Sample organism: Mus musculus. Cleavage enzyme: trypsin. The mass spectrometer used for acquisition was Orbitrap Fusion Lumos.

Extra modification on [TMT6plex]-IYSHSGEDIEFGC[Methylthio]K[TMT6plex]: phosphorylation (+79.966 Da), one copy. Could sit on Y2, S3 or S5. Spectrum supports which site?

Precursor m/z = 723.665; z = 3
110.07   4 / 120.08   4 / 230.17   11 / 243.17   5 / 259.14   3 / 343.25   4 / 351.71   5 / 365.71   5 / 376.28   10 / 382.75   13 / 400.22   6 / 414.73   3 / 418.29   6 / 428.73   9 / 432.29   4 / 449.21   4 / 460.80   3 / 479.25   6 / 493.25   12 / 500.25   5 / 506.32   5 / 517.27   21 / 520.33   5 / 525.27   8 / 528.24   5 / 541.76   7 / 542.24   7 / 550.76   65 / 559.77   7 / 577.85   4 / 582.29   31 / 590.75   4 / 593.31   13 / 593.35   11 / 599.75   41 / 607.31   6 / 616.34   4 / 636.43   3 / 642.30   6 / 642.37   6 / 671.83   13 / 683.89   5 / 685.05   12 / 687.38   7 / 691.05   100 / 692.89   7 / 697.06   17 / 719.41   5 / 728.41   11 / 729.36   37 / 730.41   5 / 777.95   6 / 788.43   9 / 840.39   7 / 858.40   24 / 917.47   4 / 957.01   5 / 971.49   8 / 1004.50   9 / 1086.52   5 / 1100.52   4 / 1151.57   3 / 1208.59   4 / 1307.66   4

Supporting ion data: b4++ at 365.71, b3 at 593.35 and b4 at 730.41. Fit: S5, not S3. Judged by b2 at 506.32, b3 at 593.35 and b4 at 730.41, the fit is to S5 and not to Y2. The modification is located at S5, i.e. [TMT6plex]-IYSHS[Phospho]GEDIEFGC[Methylthio]K[TMT6plex].

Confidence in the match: almost certain, 99%
Fragment matches: 110.07 (imm. H); 120.08 (imm. F); 230.17 (tag ion); 343.25 (b1); 365.71 (b4++); 376.28 (y1); 400.22 (b5-H3PO4++); 428.73 (b6-H3PO4++); 449.21 (b5++); 493.25 (b7-H3PO4++); 506.32 (b2); 525.27 (y2); 542.24 (b7++); 550.76 (b8-H3PO4++); 582.29 (y3); 590.75 (b8-H2O++); 593.35 (b3); 599.75 (b8++); 607.31 (b9-H3PO4++); 671.83 (b10-H3PO4++); 729.36 (y4); 730.41 (b4); 840.39 (y5-H2O); 858.40 (y5); 971.49 (y6); 1086.52 (y7); 1100.52 (b8-H3PO4)